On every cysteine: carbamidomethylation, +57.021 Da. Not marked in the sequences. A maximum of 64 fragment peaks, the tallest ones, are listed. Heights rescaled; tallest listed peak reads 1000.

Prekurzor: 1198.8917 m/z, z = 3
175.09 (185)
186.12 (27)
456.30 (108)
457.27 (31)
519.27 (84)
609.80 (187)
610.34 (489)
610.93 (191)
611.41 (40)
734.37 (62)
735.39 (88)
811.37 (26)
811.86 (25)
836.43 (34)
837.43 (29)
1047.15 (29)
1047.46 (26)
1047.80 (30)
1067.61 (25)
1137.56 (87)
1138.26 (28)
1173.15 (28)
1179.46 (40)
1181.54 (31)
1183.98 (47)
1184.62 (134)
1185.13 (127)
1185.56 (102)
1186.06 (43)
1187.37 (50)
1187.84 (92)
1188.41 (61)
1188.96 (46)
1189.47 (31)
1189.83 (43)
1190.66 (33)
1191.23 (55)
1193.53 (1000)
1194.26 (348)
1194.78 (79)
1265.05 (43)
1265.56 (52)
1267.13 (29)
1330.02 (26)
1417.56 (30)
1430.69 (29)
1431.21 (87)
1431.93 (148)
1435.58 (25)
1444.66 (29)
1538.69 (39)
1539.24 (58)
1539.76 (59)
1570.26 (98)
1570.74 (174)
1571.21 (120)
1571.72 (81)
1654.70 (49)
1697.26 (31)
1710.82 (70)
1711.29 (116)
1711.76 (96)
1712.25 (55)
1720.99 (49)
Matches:
- GQNRPGVQTQ[+0.9840]GQATGSAWVSSYDRQAESQSQER (prob. 35%)
- GQNRPGVQTQGQ[+0.9840]ATGSAWVSSYDRQAESQSQER (prob. 20%)
- none of these (prob. 45%)
These differ only in where the modification sits.
Neutral mass: 3593.653 Da
Fragment ions (first sequence):
mz,ion
175.09,y1
519.27,y4
734.37,y6
609.80,y10 2+
1265.05,y23 2+
1570.26,y29 2+
1137.56,y31 3+
186.12,b2
456.30,b4
610.34,b6
1067.61,b10
1267.13,b24 2+
1431.21,b27 2+
1538.69,b29 2+
1710.82,b32 2+
811.37,b17-H2O 2+
457.27,b4 isotope

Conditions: The sample is from Homo sapiens. The sample: material: cervical cytology cells (ThinPrep liquid-based sample); method: Orbitrap Fusion Lumos, DDA. Digestion protease: trypsin. Fragment masses are of low resolution, good to about 0.5 m/z.